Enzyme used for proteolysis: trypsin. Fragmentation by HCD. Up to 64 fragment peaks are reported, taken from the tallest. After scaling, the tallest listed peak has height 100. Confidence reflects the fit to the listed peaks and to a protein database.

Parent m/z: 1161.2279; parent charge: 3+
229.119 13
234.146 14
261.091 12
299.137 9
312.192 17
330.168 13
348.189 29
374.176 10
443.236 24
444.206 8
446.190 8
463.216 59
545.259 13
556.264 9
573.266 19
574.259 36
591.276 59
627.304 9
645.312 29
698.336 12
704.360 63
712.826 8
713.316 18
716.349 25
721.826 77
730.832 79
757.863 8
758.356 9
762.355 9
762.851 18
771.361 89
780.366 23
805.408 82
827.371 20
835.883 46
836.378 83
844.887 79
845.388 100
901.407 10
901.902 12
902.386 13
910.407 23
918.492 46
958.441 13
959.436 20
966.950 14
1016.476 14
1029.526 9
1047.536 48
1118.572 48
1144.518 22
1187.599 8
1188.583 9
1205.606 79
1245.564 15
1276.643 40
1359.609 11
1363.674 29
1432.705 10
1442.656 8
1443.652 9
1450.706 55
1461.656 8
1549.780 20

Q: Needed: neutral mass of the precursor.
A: 3480.662 Da, from (m/z − 1.00728) × 3.

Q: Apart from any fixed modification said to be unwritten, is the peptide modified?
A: No modification to report.

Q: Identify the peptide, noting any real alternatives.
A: TPLMMAAENGQTNTVEMLVSSASAELTLQDNSK
Estimated confidence: 0.99

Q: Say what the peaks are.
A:
ion	m/z
b8	845.388
y7	805.408
y11	1205.606
y6	704.360
y5	591.276
y4	463.216
y14	1450.706
y10	1118.572
y9	1047.536
y8	918.492
y12	1276.643
y3	348.189
y13	1363.674
b6	645.312
b7	716.349
b4	443.236
b11	1144.518
b9	959.436
y15	1549.780
y5-H2O	573.266
b3	312.192
b12	1245.564
y2	234.146
TVE internal	330.168
VE internal	229.119
EM internal	261.091
b7-H2O	698.336
b13	1359.609
EML internal	374.176
y14-H2O	1432.705
b6-H2O	627.304
y9-H2O	1029.526
b5-H2O	556.264
b14-H2O+i	1443.652
y11-NH3	1188.583
y4-NH3	446.190
b14-H2O	1442.656
y11-H2O	1187.599